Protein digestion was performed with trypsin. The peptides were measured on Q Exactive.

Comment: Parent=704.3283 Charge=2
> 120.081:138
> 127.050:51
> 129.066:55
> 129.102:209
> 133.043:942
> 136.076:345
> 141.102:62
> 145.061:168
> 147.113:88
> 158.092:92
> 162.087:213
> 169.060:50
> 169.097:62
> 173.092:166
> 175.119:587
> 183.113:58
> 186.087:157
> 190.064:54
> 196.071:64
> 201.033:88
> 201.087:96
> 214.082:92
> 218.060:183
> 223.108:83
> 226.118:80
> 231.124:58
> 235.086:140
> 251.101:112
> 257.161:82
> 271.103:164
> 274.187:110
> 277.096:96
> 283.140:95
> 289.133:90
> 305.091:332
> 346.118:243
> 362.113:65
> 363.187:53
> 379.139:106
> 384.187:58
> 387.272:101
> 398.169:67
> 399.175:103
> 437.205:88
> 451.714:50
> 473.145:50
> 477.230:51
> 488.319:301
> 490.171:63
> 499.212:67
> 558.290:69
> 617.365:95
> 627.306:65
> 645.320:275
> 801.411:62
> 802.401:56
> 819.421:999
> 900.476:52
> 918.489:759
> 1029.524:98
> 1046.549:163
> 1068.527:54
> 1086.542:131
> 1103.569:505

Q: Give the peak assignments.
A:
- y1 +R, 175.119
- y2 +V, 274.187
- y3 +L, 387.272
- y4 +T, 488.319
- y5 +E, 617.365
- y7 +DS, 819.421
- y8 +V, 918.489
- y9 +Q, 1046.549
- y10 +G, 1103.569
- b2 +SG, 145.061
- b3 +C[+57.0215], 305.091
- b4 +G, 362.113
- b5 +Q, 490.171
- y1-NH3, 158.092
- y2-NH3, 257.161
- y7-H2O, 801.411
- y7-NH3, 802.401
- y8-H2O, 900.476
- y9-NH3, 1029.524
- y10-NH3, 1086.542
- b2-H2O, 127.050
- b5-NH3, 473.145
- a3, 277.096
- int. GQ, 186.087
- int. GC[+57.0215]-CO, 190.064
- int. GC[+57.0215], 218.060
- int. C[+57.0215]GQ, 346.118
- Imm-C(cam), 133.043

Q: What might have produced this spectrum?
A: SGC[+57.0215]GQVDSETLVR
Estimated confidence: 99%